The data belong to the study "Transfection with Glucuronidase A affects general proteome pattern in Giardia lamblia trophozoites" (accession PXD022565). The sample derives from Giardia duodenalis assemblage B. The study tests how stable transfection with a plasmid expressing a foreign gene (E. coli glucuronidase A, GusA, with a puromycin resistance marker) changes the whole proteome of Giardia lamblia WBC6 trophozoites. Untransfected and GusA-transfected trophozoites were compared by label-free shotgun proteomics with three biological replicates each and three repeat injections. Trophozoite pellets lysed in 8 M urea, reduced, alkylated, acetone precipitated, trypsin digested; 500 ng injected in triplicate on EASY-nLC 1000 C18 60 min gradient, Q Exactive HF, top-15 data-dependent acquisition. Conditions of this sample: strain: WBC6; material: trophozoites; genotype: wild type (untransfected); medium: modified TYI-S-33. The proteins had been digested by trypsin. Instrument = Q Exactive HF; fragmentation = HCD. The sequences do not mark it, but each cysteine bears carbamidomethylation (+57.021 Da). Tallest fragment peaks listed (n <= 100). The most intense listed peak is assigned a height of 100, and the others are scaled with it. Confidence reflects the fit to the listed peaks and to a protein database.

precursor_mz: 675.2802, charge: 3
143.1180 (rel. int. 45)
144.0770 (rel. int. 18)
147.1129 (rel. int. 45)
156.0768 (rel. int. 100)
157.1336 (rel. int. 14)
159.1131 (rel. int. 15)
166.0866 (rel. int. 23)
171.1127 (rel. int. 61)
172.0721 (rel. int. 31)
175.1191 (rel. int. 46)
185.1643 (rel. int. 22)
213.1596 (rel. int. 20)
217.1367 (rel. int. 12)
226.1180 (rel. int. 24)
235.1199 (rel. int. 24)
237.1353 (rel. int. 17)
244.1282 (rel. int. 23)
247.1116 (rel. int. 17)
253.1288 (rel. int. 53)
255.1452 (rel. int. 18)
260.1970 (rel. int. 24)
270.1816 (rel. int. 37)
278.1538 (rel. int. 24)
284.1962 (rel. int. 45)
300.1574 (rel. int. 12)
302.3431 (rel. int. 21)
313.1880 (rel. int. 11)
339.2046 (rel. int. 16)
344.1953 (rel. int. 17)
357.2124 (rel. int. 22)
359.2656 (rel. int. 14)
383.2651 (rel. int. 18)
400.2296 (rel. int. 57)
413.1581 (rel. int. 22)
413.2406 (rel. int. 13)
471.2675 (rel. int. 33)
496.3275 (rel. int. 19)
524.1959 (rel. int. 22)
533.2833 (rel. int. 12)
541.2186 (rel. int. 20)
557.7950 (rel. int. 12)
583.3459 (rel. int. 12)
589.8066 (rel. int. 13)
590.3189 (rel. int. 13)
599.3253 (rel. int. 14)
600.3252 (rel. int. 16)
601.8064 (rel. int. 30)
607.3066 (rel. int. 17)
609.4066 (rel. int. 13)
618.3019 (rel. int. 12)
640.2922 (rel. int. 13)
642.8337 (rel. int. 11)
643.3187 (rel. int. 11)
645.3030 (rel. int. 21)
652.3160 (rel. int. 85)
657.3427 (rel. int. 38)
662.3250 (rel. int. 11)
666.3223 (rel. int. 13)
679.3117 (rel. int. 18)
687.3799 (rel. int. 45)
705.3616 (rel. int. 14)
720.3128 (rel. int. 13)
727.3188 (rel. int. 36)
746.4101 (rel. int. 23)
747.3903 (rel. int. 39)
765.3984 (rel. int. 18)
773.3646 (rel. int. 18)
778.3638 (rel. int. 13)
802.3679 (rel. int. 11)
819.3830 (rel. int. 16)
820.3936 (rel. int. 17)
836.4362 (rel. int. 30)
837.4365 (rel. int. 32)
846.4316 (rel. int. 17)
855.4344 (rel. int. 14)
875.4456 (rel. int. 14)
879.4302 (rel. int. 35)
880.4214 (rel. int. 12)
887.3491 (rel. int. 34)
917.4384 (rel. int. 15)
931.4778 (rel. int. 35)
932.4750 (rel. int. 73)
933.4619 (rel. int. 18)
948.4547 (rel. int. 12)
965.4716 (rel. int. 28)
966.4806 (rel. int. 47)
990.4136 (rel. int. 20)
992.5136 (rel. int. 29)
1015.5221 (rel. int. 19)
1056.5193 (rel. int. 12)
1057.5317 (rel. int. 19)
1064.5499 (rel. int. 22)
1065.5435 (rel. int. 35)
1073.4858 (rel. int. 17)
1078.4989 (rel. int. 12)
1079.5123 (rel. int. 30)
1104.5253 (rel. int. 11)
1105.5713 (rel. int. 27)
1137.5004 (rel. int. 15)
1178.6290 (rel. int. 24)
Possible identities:
- KENCIQCGFCSVQCPH (almost certain, 99%)
Modifications: only the fixed ones; Calculated mass: 2022.8169 Da; Intensity explained: 16%; Protein: pyruvate dehydrogenase (NADP(+)) (QR46_1528, A0A132NWP1); Taxon: Giardia duodenalis; Precursor neutral mass: 2022.819 Da; Termini: one end was not made by the enzyme; Order not shown by the fragments: K1-I5, C7-G8
Peak identities: 156.0768 y1+; 235.1199 y2-H2O+; 253.1288 y2+; 344.1953 a3+; 413.1581 y3+; 524.1959 y4-NH3+; 541.2186 y4+; 640.2922 y5+; 645.3030 b5+; 727.3188 y6+; 773.3646 b6+; 887.3491 y7+; 990.4136 b8+